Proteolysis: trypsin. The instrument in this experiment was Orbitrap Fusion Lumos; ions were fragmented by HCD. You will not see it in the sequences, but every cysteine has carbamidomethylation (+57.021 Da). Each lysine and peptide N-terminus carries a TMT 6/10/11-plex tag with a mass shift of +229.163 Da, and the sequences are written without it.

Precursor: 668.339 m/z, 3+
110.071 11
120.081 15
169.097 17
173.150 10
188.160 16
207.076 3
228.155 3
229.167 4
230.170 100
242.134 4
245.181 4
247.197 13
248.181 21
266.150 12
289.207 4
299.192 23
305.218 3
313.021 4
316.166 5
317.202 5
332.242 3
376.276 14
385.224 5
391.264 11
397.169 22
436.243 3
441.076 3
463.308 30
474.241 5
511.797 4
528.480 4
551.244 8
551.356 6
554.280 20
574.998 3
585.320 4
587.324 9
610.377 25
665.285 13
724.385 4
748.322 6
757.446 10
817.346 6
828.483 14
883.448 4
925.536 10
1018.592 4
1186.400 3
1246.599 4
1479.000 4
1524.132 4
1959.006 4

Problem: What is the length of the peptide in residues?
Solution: Residue count: 14.

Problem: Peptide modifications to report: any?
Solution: Yes, it bears phosphorylation on S1.

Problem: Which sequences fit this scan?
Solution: S[Phospho]PGNTSQPPAFFSK
Estimated probability: 95%

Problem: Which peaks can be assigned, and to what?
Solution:
120.081,immonium F
230.170,tag ion
266.150,int. PPA
316.166,int. PAF
376.276,y1
397.169,b1
463.308,y2
511.797,y7²⁺
551.244,b3
610.377,y3
665.285,b4
748.322,b5-H2O
757.446,y4
828.483,y5
883.448,b7-H3PO4
925.536,y6

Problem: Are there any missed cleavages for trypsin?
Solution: Count: 0.

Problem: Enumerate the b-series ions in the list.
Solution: b1, b3 and b4.